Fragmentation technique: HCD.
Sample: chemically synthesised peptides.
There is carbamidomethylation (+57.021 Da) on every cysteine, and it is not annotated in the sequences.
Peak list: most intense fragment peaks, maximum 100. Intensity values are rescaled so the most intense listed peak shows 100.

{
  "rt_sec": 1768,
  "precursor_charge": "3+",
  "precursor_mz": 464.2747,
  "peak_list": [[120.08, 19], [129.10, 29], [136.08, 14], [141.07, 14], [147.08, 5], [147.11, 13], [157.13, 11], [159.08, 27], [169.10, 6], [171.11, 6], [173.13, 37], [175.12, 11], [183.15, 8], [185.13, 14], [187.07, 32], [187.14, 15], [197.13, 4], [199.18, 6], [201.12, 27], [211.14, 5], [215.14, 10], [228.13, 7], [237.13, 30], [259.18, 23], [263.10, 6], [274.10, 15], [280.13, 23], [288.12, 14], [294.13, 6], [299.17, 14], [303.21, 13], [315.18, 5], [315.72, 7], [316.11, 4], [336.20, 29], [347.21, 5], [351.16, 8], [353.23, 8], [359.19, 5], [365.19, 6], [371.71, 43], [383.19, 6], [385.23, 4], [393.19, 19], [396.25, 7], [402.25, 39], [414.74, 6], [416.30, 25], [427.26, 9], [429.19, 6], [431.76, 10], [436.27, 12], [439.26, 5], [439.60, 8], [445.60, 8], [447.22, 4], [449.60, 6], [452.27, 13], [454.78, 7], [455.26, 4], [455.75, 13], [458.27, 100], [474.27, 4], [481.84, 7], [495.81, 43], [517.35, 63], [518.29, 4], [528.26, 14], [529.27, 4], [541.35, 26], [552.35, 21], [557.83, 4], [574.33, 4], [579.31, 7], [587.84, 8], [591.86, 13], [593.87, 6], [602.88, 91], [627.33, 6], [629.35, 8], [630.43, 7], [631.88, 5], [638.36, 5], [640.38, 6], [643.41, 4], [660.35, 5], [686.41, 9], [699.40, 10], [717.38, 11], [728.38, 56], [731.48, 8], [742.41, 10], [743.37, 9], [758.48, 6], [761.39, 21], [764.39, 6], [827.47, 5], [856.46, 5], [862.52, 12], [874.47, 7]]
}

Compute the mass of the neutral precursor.
1389.802 Da, i.e. (m/z − 1.00728) × 3.

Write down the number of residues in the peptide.
It contains 12 residues.

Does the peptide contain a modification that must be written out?
None to report.

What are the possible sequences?
GETIKMTITLKR
How sure: near certain

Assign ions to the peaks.
175.12: y1 | 303.21: y2 | 416.30: y3 | 517.35: y4 | 259.18: y4 2+ | 630.43: y5 | 315.72: y5 2+ | 731.48: y6 | 862.52: y7 | 431.76: y7 2+ | 495.81: y8 2+ | 552.35: y9 2+ | 602.88: y10 2+ | 402.25: y10 3+ | 187.07: b2 | 288.12: b3 | 761.39: b7 | 874.47: b8 | 593.87: y10-H2O 2+ | 383.19: b4-H2O | 856.46: b8-H2O | 159.08: a2 | 458.27: precursor-H2O 3+ | 447.22: internal MTIT | 474.27: internal TIKM